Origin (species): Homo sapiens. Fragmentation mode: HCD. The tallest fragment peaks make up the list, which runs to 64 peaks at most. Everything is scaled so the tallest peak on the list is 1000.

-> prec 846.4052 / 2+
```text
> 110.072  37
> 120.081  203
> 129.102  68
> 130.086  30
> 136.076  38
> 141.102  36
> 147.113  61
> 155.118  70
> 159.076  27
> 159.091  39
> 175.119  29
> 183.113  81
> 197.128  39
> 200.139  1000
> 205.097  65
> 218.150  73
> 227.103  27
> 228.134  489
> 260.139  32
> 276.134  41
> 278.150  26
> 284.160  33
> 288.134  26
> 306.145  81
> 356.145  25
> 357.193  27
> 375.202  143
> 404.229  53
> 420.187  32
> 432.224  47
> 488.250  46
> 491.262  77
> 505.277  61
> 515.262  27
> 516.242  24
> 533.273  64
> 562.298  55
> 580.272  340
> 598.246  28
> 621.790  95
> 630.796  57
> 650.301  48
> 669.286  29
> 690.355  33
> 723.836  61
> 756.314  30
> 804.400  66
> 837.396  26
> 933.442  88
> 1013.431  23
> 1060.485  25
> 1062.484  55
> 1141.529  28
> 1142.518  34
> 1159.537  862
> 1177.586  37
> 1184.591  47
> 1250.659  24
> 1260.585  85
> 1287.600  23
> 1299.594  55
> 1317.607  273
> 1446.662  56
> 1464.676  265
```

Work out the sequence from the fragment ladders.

With m/z 846.4052 and charge 2+, the precursor has a neutral mass of 1690.796 Da.

Take water plus a proton (19.018) as the start and read the y series from the C-terminus:
y1 147.113: +128.095 = K
y2 218.150: +71.037 = A
y3 404.229: +186.079 = W
y4 491.262: +87.033 = S
y5 562.298: +71.036 = A
y6 690.355: +128.057 = Q
y7 804.400: +114.045 = N
y8 933.442: +129.042 = E
y9 1062.484: +129.042 = E
y10 1159.537: +97.053 = P
y11 1260.585: +101.048 = T
y12 1317.607: +57.022 = G
y13 1464.676: +147.069 = F
Last y -> MH+ (whole peptide): 227.13 = possibly A + R, or L/I + N, or Q + V

In the b series, reading runs from the N-terminus and begins at a proton (1.007):
b2 228.134: +227.127 = possibly A + R, or L/I + N, or Q + V
b3 375.202: +147.068 = F
b4 432.224: +57.022 = G
b5 533.273: +101.049 = T

Sequence with mass gaps: [227.127]FGTPEENQASWAK.

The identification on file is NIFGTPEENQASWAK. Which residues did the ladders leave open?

NI accounts for the 227.127 gap (calc. 227.127).
Its calculated mass is 1690.795 Da, and the precursor gives 1690.796.

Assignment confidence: 99%
Peak identities:
ion	m/z
y(1)+	147.113
y(2)+	218.150
y(3)+	404.229
y(4)+	491.262
y(5)+	562.298
y(6)+	690.355
y(7)+	804.400
y(8)+	933.442
y(9)+	1062.484
y(10)+	1159.537
y(10)++	580.272
y(11)+	1260.585
y(11)++	630.796
y(12)+	1317.607
y(13)+	1464.676
b(2)+	228.134
b(3)+	375.202
b(4)+	432.224
b(5)+	533.273
y(1)-H2O+	129.102
y(1)-NH3+	130.086
y(10)-H2O+	1141.529
y(10)-NH3+	1142.518
y(11)-H2O++	621.790
y(12)-H2O+	1299.594
y(12)-H2O++	650.301
y(13)-H2O+	1446.662
y(13)-H2O++	723.836
b(3)-H2O+	357.193
b(5)-H2O+	515.262
b(5)-NH3+	516.242
a(2)+	200.139
a(5)+	505.277
precursor-H2O++	837.396
internal GT	159.076
internal FG	205.097
internal PE	227.103
internal FGT-H2O	288.134
internal FGT	306.145
internal PEE	356.145
internal PEENQ	598.246
internal PEENQA	669.286
Imm-F	120.081
Imm-W	159.091